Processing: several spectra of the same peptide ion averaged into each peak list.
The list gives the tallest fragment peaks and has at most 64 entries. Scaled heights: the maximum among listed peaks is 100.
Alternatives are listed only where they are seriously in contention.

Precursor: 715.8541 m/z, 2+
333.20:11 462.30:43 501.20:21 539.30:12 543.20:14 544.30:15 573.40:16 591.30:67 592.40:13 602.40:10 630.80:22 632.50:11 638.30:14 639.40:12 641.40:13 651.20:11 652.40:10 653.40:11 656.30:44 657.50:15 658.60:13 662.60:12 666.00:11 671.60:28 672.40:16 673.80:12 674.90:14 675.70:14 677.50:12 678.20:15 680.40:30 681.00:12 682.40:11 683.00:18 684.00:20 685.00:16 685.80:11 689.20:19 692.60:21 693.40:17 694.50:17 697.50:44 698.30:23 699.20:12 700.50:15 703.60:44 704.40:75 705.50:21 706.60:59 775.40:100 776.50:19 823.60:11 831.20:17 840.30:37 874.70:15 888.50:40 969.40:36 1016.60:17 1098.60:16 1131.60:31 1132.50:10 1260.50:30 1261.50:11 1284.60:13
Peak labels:
mz,ion
775.40,y7
704.40,y6
591.30,y5
706.60,p-H2O^2
656.30,b6
462.30,y4
888.50,y8
969.40,b9
1131.60,y10
680.40,y12^2
1260.50,y11
630.80,y11^2
705.50,y6 13C
776.50,y7 13C
1016.60,y9
1098.60,b10
543.20,b5
638.30,b6-H2O
592.40,y5 13C
1284.60,b12
333.20,y3
1261.50,y11 13C
1132.50,y10 13C
Top hit: AVEDQLALEEADK (prob. 0.99)
Chemical formula: C60H99N15O25 | Monoisotopic mass: 1429.6937 Da | Share of listed intensity explained: 52% | Backbone bonds with an ion: 11 of 12 | Taxon: Schizosaccharomyces pombe

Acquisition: Sample from Schizosaccharomyces pombe. Fragmentation type: CID. Expect fragment mass errors of up to 0.5 m/z.